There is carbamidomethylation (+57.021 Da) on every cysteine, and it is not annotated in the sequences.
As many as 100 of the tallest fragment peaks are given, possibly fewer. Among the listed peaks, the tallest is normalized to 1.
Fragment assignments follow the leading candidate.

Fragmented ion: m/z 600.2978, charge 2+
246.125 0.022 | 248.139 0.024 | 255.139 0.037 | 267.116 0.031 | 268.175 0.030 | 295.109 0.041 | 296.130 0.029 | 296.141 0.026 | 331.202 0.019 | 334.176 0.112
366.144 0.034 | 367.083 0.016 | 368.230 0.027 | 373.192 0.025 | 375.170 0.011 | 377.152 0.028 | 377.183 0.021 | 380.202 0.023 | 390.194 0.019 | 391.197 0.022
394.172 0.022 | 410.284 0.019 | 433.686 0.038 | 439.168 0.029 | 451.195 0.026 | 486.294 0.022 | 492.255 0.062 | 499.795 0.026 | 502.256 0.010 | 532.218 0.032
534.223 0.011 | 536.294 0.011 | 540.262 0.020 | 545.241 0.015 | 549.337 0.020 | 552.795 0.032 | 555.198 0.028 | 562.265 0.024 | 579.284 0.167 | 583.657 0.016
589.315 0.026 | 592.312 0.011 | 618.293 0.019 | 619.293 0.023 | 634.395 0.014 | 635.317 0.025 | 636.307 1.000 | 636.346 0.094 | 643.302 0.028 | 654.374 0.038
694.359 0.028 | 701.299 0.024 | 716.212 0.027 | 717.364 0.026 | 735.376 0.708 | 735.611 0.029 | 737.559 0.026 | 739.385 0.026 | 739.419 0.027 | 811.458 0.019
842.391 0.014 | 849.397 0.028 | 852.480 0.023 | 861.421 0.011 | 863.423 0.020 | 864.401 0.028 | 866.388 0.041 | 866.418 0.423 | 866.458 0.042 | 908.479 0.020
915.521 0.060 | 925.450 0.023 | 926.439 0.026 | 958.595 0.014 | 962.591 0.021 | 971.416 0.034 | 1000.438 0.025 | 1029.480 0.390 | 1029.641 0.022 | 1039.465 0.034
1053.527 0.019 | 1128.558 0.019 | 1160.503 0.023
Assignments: 492.255 y4, 579.284 y5, 636.307 y6, 735.376 y7, 866.418 y8, 1029.480 y9, 1128.558 y10, 334.176 b3, 562.265 y5-NH3, 618.293 y6-H2O, 717.364 y7-H2O, 849.397 y8-NH3, 267.116 YM-CO internal, 295.109 YM internal, 375.170 MVGS internal
Hits:
- AVYMVGSYGPR (99%)
Molecular formula: C54H82N14O15S
Neutral mass: 1198.581 Da
Order not fixed by the main ion series: Y8-R11

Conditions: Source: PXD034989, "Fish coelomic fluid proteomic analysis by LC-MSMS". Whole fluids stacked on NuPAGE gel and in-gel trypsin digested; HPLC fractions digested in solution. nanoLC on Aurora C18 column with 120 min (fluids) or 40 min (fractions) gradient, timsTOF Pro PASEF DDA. Proteolysis: trypsin. What were the spectra measured on? timsTOF Pro.